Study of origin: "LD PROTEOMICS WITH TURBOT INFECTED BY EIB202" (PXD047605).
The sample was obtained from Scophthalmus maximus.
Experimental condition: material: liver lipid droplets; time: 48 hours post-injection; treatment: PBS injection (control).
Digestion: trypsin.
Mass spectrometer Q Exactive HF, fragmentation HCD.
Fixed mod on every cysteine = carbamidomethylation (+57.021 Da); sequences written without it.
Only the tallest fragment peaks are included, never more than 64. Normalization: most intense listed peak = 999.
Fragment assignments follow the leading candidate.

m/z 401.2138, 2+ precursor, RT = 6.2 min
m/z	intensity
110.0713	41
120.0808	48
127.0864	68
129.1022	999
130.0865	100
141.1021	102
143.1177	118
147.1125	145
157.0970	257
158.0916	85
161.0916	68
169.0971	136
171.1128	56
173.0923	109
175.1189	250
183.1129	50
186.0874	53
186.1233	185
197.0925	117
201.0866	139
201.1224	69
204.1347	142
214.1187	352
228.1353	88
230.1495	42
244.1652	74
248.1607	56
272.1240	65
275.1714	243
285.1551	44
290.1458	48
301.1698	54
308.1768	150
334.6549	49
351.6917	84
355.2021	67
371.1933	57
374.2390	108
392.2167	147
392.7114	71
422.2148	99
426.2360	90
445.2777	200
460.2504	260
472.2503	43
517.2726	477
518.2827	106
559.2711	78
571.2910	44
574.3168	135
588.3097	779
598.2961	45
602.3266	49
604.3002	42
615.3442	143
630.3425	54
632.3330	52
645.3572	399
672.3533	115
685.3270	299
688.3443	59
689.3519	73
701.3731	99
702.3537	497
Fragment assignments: {"y1 +R": 175.1189, "y2 +D": 290.1458, "y4 +GL": 460.2504, "y5 +G": 517.2726, "y6 +A": 588.3097, "y7 +N": 702.3537, "b2 +VN": 214.1187, "b3 +A": 285.1551, "y1-NH3": 158.0916, "y7-NH3": 685.3270, "b2-NH3": 197.0925, "a2": 186.1233, "internal-AGG": 186.0874, "internal-GGL": 228.1353}
First choice: VNAGGLDR, confident, 99%
Mods: none; Precursor error: -1.3 ppm; Explained intensity: 38%; Measured neutral mass: 800.413 Da